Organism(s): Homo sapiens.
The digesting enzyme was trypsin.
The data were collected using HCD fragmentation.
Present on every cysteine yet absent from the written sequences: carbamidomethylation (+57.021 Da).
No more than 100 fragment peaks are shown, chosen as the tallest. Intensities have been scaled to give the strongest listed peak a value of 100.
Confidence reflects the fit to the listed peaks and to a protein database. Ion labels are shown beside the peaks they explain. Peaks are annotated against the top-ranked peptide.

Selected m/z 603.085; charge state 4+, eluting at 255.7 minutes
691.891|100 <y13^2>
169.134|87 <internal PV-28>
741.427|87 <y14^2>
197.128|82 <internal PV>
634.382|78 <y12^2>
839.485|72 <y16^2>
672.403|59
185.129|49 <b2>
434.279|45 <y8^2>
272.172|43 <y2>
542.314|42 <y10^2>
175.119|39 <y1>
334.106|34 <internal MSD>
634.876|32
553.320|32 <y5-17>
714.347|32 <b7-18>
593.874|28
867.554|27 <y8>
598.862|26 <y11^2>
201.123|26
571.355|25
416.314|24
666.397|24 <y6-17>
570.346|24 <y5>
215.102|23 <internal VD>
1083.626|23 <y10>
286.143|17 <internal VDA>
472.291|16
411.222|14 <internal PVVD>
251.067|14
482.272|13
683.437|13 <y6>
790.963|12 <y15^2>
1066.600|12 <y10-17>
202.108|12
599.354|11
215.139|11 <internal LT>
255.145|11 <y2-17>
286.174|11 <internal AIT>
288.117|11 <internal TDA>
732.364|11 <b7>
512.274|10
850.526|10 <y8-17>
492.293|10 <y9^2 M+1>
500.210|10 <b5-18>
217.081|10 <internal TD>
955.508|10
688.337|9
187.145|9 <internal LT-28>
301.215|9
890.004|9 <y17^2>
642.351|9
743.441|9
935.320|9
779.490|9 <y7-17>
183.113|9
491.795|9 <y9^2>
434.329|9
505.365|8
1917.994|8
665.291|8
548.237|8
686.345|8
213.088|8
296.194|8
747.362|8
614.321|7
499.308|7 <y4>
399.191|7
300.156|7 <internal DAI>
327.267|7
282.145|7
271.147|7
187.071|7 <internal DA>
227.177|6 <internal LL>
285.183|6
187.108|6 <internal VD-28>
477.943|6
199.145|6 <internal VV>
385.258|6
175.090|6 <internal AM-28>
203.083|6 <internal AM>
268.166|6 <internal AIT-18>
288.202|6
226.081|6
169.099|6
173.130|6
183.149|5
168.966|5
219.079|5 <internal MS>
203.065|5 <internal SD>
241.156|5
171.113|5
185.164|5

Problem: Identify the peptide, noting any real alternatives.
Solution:
- LAMSDLTPVVDAITDALLAARPR 0.99

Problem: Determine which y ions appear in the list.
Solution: y1, y2, y4, y5, y6, y8, y9, y10, y11, y12, y13, y14, y15, y16 and y17.